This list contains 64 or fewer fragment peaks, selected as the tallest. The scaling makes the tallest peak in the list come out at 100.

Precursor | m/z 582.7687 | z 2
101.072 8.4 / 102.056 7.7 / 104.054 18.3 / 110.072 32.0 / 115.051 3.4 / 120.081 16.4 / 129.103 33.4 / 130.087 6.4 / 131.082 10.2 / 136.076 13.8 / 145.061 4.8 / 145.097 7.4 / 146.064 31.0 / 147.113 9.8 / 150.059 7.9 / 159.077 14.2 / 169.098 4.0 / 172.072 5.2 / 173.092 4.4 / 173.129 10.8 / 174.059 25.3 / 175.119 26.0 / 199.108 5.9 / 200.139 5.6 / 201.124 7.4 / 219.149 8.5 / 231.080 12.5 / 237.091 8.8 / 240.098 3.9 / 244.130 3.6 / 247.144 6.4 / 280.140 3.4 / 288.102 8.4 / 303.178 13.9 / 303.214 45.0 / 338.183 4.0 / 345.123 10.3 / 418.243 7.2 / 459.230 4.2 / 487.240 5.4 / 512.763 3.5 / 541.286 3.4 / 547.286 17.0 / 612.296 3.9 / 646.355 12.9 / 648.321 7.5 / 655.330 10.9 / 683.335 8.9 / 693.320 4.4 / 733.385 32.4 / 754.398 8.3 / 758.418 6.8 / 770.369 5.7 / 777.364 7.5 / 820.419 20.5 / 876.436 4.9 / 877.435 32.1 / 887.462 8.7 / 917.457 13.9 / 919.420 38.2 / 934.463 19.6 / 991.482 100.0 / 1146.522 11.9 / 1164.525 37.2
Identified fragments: y1 at 175.119, y2 at 303.214, y3 at 418.243, y4 at 547.286, y5 at 646.355, y6 at 733.385, y7 at 820.419, y8 at 877.435, y9 at 934.463, y10 at 991.482, b1 at 174.059, b2 at 231.080, b3 at 288.102, b4 at 345.123, y10-H2O++ at 487.240, a1 at 146.064, int. GG at 115.051, int. GS at 145.061, int. GGG at 172.072, int. DK at 244.130, Imm-E at 102.056, Imm-M at 104.054
Sequence: [Acetyl]-MGGGSSVEDKR
Match probability: 0.99
Mods: acetylation on the N-terminus | Calculated monoisotopic mass: 1163.5241 Da | Precursor mass error: -1.1 ppm | Bond coverage: 10 of 10 | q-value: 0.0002 | Protein: Sodium stibogluconate resistance protein (Tb07.27E10.660, Q57ZF5) | Protein positions: 1-11 | Organism: Trypanosoma brucei | Measured neutral mass: 1163.523 Da | Order not fixed by the main ion series: none

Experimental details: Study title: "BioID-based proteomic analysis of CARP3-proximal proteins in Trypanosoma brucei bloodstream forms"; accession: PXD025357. Species of origin: Trypanosoma brucei. Recorded for this sample: material: cells; time: bloodstream form. The proteins were cleaved with trypsin. The mass spectrometer was Q Exactive. Fragments with a clear isotope pattern were recalculated as singly charged ions.